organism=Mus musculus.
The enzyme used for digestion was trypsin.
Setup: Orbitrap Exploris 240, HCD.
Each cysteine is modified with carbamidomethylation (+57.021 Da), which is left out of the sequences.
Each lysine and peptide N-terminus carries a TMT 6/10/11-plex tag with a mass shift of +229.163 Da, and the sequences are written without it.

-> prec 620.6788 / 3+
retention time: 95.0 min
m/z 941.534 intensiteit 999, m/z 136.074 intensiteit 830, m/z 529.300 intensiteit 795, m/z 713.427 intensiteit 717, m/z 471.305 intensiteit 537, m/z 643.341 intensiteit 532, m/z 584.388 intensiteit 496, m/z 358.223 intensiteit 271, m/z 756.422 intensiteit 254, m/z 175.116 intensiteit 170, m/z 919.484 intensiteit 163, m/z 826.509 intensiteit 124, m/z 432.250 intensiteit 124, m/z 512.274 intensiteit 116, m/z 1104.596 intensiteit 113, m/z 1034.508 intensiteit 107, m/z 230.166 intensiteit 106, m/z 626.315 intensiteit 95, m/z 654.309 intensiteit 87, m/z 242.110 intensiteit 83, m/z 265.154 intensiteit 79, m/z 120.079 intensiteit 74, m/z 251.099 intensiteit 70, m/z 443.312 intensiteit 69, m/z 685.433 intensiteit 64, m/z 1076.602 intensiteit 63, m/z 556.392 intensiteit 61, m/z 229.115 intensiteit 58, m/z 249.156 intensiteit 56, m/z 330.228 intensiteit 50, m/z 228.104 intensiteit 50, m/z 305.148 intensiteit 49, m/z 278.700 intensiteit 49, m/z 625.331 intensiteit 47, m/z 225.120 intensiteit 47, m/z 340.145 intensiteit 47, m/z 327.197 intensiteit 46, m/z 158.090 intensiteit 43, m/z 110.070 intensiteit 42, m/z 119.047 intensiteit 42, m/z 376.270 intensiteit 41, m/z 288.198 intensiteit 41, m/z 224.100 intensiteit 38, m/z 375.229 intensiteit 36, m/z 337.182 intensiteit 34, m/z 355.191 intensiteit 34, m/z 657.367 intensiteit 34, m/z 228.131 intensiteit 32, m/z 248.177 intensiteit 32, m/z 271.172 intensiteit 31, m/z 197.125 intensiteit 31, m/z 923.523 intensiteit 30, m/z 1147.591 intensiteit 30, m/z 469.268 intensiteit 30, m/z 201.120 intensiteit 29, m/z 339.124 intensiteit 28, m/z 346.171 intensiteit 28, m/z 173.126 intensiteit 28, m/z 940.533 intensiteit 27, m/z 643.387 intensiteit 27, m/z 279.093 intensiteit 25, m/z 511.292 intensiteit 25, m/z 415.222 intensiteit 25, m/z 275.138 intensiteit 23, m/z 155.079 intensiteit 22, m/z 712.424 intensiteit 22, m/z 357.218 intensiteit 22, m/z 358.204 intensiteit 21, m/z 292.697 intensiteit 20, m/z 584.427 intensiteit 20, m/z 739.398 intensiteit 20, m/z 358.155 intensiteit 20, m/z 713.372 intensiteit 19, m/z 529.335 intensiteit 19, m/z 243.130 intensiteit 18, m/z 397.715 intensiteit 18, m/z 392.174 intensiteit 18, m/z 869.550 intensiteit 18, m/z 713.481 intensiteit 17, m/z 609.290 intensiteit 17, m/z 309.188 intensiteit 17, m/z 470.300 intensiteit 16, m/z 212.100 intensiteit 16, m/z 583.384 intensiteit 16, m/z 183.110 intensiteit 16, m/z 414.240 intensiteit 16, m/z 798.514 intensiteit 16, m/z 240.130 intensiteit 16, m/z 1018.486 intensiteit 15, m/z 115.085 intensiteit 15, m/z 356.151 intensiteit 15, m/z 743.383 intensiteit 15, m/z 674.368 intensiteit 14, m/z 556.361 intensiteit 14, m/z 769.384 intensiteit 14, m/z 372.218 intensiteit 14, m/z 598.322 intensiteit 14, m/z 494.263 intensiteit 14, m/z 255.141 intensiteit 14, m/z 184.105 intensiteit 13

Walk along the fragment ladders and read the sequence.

The precursor, m/z 620.6788 with charge state 3+, has neutral mass 1859.015 Da.

y ladder (C-terminus first), start = water + proton (19.018):
y1 175.116: +156.098 = R
y2 288.198: +113.082 = L/I
y3 375.229: +87.031 = S
y4 432.250: +57.021 = G
y5 529.300: +97.050 = P
y6 643.341: +114.041 = N
y7 756.422: +113.081 = L/I
y8 919.484: +163.062 = Y
y9 1034.508: +115.024 = D
y10 1147.591: +113.083 = L/I
The gap from the last y ion to the whole peptide (MH+) is 712.43, which corresponds to an open gap

b series (read from the N-terminus; start 1.007, a proton):
b1 358.223: +357.216 = Q with the terminal +229.16
b2 471.305: +113.082 = L/I
b3 584.388: +113.083 = L/I
b4 713.427: +129.039 = E
b5 826.509: +113.082 = L/I
b6 941.534: +115.025 = D
b7 1104.596: +163.062 = Y

Match: QLIELDYLNPGSIR, calculated mass 1859.036 Da. Caveat: nothing in these steps tells L from I.

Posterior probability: 99%
Marked peaks:
175.116 y1
288.198 y2
375.229 y3
432.250 y4
529.300 y5
265.154 y5^2
643.341 y6
756.422 y7
919.484 y8
1034.508 y9
1147.591 y10
358.223 b1
471.305 b2
584.388 b3
713.427 b4
826.509 b5
941.534 b6
1104.596 b7
158.090 y1-NH3
271.172 y2-NH3
357.218 y3-H2O
358.204 y3-NH3
414.240 y4-H2O
415.222 y4-NH3
511.292 y5-H2O
512.274 y5-NH3
625.331 y6-H2O
626.315 y6-NH3
739.398 y7-NH3
743.383 y13-NH3^2
923.523 b6-H2O
330.228 a1
443.312 a2
556.392 a3
685.433 a4
798.514 a5
1076.602 a7
155.079 int. PG
173.126 int. SI-CO
183.110 int. SI-H2O
184.105 int. NP-CO
201.120 int. SI
212.100 int. NP
224.100 int. PGS-H2O
225.120 int. IE-H2O
228.131 int. LN
229.115 int. LD
242.110 int. PGS
243.130 int. IE
251.099 int. DY-CO
279.093 int. DY
340.145 int. ELD-H2O
355.191 int. PGSI
356.151 int. NPGS
358.155 int. ELD
392.174 int. LDY
136.074 Y immonium
230.166 tag ion